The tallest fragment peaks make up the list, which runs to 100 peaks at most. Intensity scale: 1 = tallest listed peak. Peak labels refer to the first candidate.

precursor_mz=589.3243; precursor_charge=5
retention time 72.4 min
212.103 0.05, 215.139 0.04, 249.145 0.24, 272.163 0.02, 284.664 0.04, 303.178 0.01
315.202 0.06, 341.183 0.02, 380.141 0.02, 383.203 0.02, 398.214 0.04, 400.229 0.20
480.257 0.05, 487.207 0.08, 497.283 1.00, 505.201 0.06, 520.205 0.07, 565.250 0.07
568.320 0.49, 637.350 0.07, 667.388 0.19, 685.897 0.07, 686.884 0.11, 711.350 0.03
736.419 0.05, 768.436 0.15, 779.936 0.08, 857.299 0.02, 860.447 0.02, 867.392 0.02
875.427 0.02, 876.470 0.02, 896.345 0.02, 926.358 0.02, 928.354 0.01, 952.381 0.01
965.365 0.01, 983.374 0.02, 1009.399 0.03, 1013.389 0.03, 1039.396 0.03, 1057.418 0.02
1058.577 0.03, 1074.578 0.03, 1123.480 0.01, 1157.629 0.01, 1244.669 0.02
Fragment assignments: 215.14 = b2, 272.16 = b3, 315.20 = y3, 637.35 = y11(2+), 686.88 = y12(2+), 736.42 = y13(2+), 779.94 = y14(2+), 876.47 = b8, 1074.58 = b10
Rank 1: LTGMAFRVPTPNVSVVDLTCRLEKPAK
P(correct): 90%
Close rivals: none
Modified residues: none
Monoisotopic mass: 2941.5882 Da
Explained intensity: 13%
Cleavages seen: 9 of 26
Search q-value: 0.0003
Precursor neutral mass: 2941.585 Da
Stretches of unproven order: L1-T2, M4-V8, P9-T10, P11-V13, D17-K24, P25-K27

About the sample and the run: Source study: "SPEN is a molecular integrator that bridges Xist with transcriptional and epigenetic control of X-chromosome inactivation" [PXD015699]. Species of origin: Mus musculus. Experimental condition: material: nuclear extract; extract: GFP-trap immunoprecipitate. The protease used was trypsin. Instrument and fragmentation method: Q Exactive HF-X, HCD.